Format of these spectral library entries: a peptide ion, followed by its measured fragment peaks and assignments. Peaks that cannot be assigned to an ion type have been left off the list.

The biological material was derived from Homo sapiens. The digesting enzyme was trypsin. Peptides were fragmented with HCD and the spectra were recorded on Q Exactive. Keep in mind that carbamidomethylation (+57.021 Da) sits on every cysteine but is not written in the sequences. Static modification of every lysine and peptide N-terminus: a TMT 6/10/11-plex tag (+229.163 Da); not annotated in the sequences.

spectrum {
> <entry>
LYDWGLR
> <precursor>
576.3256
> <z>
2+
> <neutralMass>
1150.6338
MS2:
136.076|13 imm. Y
158.093|15 y1-NH3
159.092|11 imm. W
175.119|42 y1
230.170|40 tag ion
244.108|8 int WG
271.177|7 y2-NH3
315.260|11 a1
328.199|8 y3-NH3
343.255|17 b1
345.225|4 y3
478.323|4 a2
506.318|12 b2
514.278|11 y4-NH3
531.305|100 y4
621.346|80 b3
646.334|5 y5
807.426|7 b4
809.396|11 y6
864.447|33 b5
}
Chance of being right: 99%

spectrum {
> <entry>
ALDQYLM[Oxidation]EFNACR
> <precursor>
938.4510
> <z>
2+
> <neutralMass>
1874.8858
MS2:
120.081|9 imm. F
136.076|13 imm. Y
158.092|11 y1-NH3
175.119|32 y1
230.170|72 tag ion
273.213|34 a1
301.208|41 b1
318.123|25 y2-NH3
386.297|11 a2
406.187|9 y3
414.293|19 b2
503.204|11 y4-NH3
529.320|100 b3
629.384|12 a4
657.379|51 b4
667.299|22 y5
792.447|37 a5
796.341|17 y6
820.443|52 b5
879.377|20 y7-CH4SO
905.532|10 a6
906.452|83 precursor-CH4SO^2
933.527|35 b6
992.463|15 y8-CH4SO
1016.561|9 b7-CH4SO
1145.606|13 b8-CH4SO
1155.525|16 y9-CH4SO
1283.584|38 y10-CH4SO
1398.611|10 y11-CH4SO
1511.695|10 y12-CH4SO
}
Chance of being right: 99%